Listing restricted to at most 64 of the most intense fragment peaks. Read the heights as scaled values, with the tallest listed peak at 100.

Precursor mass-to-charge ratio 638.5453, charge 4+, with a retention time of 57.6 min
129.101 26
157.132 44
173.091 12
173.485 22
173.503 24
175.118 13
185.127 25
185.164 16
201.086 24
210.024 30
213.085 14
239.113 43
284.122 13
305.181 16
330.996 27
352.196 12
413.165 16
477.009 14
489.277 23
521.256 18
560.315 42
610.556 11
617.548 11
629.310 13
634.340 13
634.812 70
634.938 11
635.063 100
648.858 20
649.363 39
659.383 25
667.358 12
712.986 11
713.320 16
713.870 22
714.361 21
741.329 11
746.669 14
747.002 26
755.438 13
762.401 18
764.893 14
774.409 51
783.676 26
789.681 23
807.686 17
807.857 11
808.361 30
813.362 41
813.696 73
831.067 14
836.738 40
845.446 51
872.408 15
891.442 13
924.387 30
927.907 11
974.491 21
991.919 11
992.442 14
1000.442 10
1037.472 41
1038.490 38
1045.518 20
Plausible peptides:
  LAETHQQEC[Carbamidomethyl]C[Carbamidomethyl]QKFEQLSESAK, probability 99%
Modified residues: carbamidomethylation on C9 and carbamidomethylation on C10; Calculated mass: 2550.1479 Da; Error: +1.6 ppm; Observed mass: 2550.152 Da; Order not fixed by the main ion series: Q6-E8, C9-F13, S17-E18, S19-K21
Fragment ions:
305.181: y3 +SAK
521.256: y5 +SE
634.340: y6 +L
762.401: y7 +Q
891.442: y8 +E
807.857: y13++
1000.442: y16++ +QQE
712.986: y17+++ +H
746.669: y18+++ +T
789.681: y19+++ +E
813.362: y20+++ +A
185.127: b2 +LA
129.101: y1-H2O
927.907: y15-NH3++
157.132: a2
713.320: y17+++ isotope
747.002: y18+++ isotope
813.696: y20+++ isotope
Probably mixed in: ETAEADVASLNR/2 at m/z 638.31, with y1 175.118, y4 489.277, y5 560.315, y6 659.383, y7 774.409, y8 845.446, y9 974.491

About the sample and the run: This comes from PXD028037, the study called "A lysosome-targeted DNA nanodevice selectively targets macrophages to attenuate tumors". This one is from Mus musculus. The peptides result from digestion with trypsin. Instrument: Orbitrap Fusion Lumos, HCD.